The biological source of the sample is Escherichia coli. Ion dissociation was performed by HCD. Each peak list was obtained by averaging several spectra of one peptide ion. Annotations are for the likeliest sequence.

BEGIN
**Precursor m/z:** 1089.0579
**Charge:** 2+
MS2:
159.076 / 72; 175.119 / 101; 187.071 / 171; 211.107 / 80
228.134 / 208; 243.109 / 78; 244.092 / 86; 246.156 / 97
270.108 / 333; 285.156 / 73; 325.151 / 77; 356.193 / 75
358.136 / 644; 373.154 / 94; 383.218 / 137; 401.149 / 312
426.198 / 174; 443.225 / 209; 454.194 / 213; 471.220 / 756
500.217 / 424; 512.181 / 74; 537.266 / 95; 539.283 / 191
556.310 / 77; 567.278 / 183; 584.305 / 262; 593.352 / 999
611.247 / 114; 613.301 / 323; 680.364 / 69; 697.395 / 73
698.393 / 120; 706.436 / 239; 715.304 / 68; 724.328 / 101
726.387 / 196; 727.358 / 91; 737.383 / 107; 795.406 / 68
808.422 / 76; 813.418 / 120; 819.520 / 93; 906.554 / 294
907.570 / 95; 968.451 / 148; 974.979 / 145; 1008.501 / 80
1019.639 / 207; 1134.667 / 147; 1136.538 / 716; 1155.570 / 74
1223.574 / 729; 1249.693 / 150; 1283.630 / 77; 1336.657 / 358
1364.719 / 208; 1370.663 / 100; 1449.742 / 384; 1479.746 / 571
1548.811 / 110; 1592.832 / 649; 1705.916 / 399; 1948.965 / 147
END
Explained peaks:
159.076,a2
175.119,y1
187.071,b2
244.092,b3
246.156,y2
383.218,y3
454.194,b5-H2O
567.278,b6-H2O
593.352,y5
680.364,b7-H2O
706.436,y6
819.520,y7
906.554,y8
907.570,y8 iso1
1019.639,y9
1134.667,y10
1249.693,y11
1364.719,y12
1479.746,y13
1592.832,y14
1705.916,y15
ID: DAGN[Deamidated]IIIDDDDISLLPLHAR [firm, 99%]
PTMs: deamidation on N4
Calculated monoisotopic mass: 2176.1012 Da
Bonds covered: 16 of 19
From protein: Lipopolysaccharide export system ATP-binding protein LptB (lptB, P0A9V1)